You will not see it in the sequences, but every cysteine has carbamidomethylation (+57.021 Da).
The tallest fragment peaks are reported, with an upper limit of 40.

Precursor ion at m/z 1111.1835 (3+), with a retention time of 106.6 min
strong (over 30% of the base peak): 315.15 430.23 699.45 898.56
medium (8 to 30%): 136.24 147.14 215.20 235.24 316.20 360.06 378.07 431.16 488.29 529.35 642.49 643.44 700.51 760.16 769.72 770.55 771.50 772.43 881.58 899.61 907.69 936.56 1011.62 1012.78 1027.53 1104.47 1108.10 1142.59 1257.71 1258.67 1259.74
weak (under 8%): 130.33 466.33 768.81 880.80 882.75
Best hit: ITDN[Deamidated]GGETFGFNAQTEEYVDMIQAGIVDPAK
Match probability: 75%
Measured neutral mass: 3330.529 Da
Marked peaks:
147.14  y1
315.15  y3
430.23  y4
529.35  y5
642.49  y6
699.45  y7
770.55  y8
898.56  y9
1011.62  y10
1142.59  y11
1257.71  y12
215.20  b2
936.56  b9
768.81  b15-H2O++
136.24  imm Y
431.16  y4 isotope
700.51  y7 isotope
771.50  y8 isotope
899.61  y9 isotope
1012.78  y10 isotope
1258.67  y12 isotope

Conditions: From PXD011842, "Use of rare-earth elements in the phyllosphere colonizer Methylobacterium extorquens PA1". organism=Methylorubrum extorquens PA1. The protease used was trypsin. The spectra come from Orbitrap Fusion, and fragmentation was by HCD. Fragment masses are of low resolution, good to about 0.5 m/z.